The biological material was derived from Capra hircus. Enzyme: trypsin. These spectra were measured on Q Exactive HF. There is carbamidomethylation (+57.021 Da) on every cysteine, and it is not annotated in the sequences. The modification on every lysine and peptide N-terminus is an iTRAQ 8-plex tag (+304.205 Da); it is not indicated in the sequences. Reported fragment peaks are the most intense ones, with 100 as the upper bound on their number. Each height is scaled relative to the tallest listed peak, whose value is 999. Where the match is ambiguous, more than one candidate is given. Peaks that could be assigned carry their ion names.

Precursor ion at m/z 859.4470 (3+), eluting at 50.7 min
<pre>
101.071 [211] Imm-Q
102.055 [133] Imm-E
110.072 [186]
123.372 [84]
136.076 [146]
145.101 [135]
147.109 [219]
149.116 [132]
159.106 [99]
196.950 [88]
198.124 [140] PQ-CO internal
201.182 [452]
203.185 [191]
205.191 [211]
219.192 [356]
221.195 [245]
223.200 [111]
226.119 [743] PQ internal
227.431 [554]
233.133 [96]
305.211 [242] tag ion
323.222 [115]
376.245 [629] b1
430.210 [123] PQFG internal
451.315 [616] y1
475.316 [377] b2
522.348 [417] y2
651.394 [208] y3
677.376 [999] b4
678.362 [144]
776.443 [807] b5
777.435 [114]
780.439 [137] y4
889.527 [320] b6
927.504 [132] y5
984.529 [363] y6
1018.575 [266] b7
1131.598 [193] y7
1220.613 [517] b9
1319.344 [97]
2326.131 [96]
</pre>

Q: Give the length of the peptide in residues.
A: The peptide has 18 residues.

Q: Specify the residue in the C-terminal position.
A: Lysine, i.e. K.

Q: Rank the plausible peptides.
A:
* AVSDVLESDPQFGFEEAK: confident

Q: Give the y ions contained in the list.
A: y1, y2, y3, y4, y5, y6 and y7.

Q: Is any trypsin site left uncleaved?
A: Zero.